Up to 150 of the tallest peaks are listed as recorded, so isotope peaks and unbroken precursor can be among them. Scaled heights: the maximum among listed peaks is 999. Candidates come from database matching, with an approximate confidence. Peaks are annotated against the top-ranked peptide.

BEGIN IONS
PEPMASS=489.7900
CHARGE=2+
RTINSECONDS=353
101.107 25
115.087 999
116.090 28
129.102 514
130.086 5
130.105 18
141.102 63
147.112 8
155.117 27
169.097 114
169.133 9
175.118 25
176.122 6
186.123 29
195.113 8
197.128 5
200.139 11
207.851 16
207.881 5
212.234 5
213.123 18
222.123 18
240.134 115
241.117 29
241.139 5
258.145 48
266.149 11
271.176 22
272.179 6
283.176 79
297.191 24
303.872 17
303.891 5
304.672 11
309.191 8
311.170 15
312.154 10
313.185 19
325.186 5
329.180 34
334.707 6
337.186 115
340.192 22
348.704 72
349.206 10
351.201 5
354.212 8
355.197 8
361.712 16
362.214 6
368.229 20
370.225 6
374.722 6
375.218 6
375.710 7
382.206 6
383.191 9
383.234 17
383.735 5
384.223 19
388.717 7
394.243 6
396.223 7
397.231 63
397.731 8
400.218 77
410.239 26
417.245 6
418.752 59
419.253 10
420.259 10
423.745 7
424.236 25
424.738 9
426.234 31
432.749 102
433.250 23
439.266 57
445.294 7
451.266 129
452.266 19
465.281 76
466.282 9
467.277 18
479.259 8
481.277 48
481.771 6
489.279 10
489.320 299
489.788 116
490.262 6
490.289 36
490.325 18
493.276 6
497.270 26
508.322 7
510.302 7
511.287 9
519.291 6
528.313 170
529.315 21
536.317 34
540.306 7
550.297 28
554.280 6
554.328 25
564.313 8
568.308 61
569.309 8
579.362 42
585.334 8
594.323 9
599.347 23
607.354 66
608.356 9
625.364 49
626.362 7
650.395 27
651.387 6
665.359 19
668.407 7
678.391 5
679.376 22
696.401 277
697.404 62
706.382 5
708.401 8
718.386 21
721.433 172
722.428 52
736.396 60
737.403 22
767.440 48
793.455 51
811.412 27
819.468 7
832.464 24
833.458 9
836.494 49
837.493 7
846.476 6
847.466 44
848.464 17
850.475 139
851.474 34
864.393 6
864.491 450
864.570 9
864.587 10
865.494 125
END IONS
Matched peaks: 175.118 [y1 +R], 579.362 [y4 +YLK], 708.401 [y5 +E], 850.475 [y7 +AA], 200.139 [b2 +KA], 271.176 [b3 +A], 400.218 [b4 +E], 832.464 [y7-H2O], 382.206 [b4-H2O], 383.191 [b4-NH3], 101.107 [a1], 481.277 [parent-NH3^2], 489.788 [parent^2], 176.122 [y1 13C], 272.179 [b3 13C], 490.289 [parent^2 13C], 851.474 [y7 13C]
Ranked matches: {"KAAEYLKR": "good"}
Mods: none
Molecular formula: C44H75N13O12
Calculated mass: 977.5658 Da
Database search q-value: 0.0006
Protein: Sorting nexin-15 (SNX15, Q9NRS6)
Protein positions: 321-328
Organism: Homo sapiens
Measured neutral mass: 977.565 Da

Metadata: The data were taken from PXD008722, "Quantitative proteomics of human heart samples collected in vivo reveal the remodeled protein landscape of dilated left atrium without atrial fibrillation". This one is from Homo sapiens. Experimental condition: material: right atrium biopsy; clinical group: mitral valve regurgitation; fraction: 3. Proteins were digested with trypsin. Fragmentation by HCD; spectra measured on Q Exactive.